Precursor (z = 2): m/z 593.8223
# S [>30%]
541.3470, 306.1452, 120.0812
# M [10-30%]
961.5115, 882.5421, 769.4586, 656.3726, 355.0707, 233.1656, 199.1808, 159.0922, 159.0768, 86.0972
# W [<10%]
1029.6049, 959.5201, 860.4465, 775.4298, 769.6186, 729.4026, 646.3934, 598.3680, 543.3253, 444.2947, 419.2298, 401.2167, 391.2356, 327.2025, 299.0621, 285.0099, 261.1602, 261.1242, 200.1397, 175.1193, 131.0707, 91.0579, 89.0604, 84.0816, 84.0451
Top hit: NLVMWPIASR
Estimated probability: 90%
Modified residues: none; Theoretical neutral mass: 1185.6328 Da; Cleavages seen: 5 of 9; Protein's organism: Plasmodium falciparum; Stretches of unproven order: N1-L2, P6-S9
Marked peaks: 86.0972 imm. L/I; 159.0922 imm. W; 200.1397 a2+; 175.1193 y1+; 860.4465 y7+; 543.3253 y5+; 959.5201 y8+; 327.2025 b3+; 729.4026 y6+

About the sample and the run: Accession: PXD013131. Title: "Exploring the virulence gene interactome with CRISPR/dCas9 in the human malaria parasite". Species of origin: Plasmodium falciparum 3D7. Conditions of this sample: strain: 3D7. The protein sample was treated with trypsin for digestion. Setup: Q Exactive HF-X, HCD.